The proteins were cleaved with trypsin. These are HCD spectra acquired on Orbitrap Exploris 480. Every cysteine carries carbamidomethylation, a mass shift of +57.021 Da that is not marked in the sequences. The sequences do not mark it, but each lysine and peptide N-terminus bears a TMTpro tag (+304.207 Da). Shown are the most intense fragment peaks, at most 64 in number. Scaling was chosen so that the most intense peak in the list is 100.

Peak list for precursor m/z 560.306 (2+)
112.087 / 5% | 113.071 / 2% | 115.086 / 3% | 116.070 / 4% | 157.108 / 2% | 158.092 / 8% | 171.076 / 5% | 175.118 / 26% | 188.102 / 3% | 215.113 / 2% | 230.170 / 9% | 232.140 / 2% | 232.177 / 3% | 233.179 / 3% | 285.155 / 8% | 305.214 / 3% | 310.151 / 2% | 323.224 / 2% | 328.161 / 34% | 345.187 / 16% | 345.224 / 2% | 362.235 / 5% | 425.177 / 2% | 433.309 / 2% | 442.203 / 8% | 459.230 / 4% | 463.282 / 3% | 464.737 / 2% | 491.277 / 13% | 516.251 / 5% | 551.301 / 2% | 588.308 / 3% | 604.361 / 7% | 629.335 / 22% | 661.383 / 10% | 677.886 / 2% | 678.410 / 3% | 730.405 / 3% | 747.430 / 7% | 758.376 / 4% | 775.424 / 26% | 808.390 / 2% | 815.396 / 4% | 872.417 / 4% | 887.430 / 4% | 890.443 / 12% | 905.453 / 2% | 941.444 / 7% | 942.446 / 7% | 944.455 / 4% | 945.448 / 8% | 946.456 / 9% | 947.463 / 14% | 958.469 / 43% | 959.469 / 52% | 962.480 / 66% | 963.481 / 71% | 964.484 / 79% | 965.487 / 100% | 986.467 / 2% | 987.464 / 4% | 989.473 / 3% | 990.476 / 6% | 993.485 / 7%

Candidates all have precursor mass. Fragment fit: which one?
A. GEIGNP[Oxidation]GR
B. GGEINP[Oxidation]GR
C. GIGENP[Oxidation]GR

The answer is A. Per candidate, the matched b and y ions number 12 for A, 8 for B and 8 for C.

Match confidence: 0.90
Annotated peaks: 112.087 -> imm. R-NH3, 157.108 -> y1-H2O, 158.092 -> y1-NH3, 175.118 -> y1, 215.113 -> y2-NH3, 232.140 -> y2, 285.155 -> IGN internal, 305.214 -> tag ion, 328.161 -> y3-NH3, 345.187 -> y3, 362.235 -> b1, 442.203 -> y4-NH3, 459.230 -> y4, 463.282 -> a2, 491.277 -> b2, 516.251 -> y5, 551.301 -> precursor-H2O 2+, 604.361 -> b3, 629.335 -> y6, 661.383 -> b4, 747.430 -> a5, 758.376 -> y7, 775.424 -> b5